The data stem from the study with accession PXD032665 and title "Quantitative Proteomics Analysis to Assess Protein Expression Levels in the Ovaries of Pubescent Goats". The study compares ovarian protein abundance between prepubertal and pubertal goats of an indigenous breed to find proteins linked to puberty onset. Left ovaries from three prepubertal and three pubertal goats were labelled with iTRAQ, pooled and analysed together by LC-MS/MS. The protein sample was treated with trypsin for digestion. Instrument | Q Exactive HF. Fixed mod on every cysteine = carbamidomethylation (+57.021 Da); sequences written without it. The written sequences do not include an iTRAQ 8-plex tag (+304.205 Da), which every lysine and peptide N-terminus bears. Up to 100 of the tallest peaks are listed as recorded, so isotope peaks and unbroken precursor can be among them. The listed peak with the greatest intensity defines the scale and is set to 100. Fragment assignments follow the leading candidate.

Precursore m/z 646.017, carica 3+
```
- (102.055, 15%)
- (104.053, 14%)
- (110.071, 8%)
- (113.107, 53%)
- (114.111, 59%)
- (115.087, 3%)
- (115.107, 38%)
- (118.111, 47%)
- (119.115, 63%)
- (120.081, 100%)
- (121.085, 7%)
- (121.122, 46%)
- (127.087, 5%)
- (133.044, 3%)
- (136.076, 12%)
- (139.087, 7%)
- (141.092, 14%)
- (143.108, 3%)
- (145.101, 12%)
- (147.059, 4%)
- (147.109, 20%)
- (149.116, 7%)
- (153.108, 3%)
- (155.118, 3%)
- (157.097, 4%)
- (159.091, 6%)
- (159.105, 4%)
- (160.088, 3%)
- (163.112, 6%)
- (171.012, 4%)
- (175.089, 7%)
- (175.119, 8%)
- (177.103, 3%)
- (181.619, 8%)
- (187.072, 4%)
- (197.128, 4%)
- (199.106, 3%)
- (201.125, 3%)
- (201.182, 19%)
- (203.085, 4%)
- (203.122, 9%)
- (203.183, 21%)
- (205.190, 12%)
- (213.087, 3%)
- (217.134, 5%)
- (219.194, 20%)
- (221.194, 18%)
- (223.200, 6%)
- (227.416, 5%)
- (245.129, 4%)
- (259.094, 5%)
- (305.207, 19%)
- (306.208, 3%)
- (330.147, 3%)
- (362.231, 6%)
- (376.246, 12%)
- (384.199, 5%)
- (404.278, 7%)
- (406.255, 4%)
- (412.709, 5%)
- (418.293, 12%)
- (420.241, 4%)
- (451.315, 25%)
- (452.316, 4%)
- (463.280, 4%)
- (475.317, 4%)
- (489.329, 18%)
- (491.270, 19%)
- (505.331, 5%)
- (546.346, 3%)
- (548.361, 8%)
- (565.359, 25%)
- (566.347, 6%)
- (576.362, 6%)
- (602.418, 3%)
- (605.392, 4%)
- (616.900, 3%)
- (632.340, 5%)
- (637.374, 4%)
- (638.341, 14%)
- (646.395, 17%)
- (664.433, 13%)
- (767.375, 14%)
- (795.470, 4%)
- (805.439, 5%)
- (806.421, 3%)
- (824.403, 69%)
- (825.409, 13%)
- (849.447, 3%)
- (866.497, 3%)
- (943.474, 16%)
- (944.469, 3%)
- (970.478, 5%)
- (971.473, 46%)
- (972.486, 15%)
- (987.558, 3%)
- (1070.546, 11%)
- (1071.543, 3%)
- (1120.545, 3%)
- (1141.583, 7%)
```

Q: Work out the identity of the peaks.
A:
451.315: y1
565.359: y2
664.433: y3
795.470: y4
866.497: y5
362.231: b1
491.270: b2
638.341: b3
767.375: b4
824.403: b5
971.473: b6
1070.546: b7
1141.583: b8
463.280: a2
943.474: a6
102.055: immonium E
104.053: immonium M
113.107: reporter
114.111: reporter
115.107: reporter
118.111: reporter
119.115: reporter
121.122: reporter
452.316: y1 isotope
825.409: b5 isotope
944.469: a6 isotope
1071.543: b7 isotope

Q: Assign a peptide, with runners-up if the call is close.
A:
1. GEFEGFVAMVNK: 0.99

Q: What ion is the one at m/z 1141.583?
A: You are looking at b8 at m/z 1141.583, which corresponds to the first 8 residues (GEFEGFVA), charge 1+.

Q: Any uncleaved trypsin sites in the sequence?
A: None present.

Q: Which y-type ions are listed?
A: y1, y2, y3, y4 and y5.